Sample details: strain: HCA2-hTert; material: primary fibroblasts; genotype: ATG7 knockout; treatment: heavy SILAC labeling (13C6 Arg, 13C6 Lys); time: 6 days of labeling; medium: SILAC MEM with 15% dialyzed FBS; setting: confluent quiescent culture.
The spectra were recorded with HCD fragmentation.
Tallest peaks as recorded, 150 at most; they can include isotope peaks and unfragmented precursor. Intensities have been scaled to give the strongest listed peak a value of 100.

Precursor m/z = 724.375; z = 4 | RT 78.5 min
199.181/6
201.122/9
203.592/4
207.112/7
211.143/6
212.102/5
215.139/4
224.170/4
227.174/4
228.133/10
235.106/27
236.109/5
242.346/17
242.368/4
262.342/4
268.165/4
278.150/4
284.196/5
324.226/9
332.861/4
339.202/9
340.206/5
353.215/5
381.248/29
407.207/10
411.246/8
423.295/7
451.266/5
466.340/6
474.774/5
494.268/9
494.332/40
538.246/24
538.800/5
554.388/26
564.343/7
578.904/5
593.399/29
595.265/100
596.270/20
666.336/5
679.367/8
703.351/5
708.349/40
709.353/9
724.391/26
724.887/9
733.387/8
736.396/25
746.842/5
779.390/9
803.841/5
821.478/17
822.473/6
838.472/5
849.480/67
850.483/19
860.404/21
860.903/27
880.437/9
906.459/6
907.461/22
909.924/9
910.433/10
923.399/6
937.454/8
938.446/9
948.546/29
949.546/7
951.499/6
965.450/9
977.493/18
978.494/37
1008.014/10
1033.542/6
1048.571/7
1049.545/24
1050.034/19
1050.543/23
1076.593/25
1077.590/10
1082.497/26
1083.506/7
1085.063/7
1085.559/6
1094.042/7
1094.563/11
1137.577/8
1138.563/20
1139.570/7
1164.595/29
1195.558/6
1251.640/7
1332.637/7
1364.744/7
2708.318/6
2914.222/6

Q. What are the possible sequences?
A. VTLHLDGIVQVLNC[Carbamidomethyl]HLSDTAIGMMTR - firm, 99%

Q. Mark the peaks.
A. 201.122 -> b2; 215.139 -> internal TL; 228.133 -> internal VQ; 407.207 -> y3; 451.266 -> b4; 474.774 -> b9++; 538.246 -> y4; 538.800 -> b10++; 564.343 -> b5; 595.265 -> y5; 596.270 -> y5 M+1; 679.367 -> b6; 708.349 -> y6; 709.353 -> y6 M+1; 736.396 -> b7; 746.842 -> y13++; 779.390 -> y7; 803.841 -> y14++; 849.480 -> b8; 850.483 -> b8 M+1; 860.404 -> y15++; 860.903 -> y15++ M+1; 880.437 -> y8; 907.461 -> b25+++; 909.924 -> y16++; 910.433 -> y16++ M+1; 948.546 -> b9; 949.546 -> b9 M+1; 965.450 -> y17-NH3++; 1008.014 -> b18++; 1049.545 -> b19-H2O++; 1050.034 -> b19-NH3++; 1050.543 -> b19-NH3++ M+1; 1076.593 -> b10; 1077.590 -> b10 M+1; 1082.497 -> y10; 1083.506 -> y10 M+1; 1085.063 -> b20-H2O++; 1085.559 -> b20-H2O++ M+1; 1094.042 -> b20++; 1195.558 -> y11; 1332.637 -> y12

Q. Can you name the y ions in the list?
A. y3, y4, y5, y6, y7, y8, y10, y11, y12, y13, y14, y15 and y16.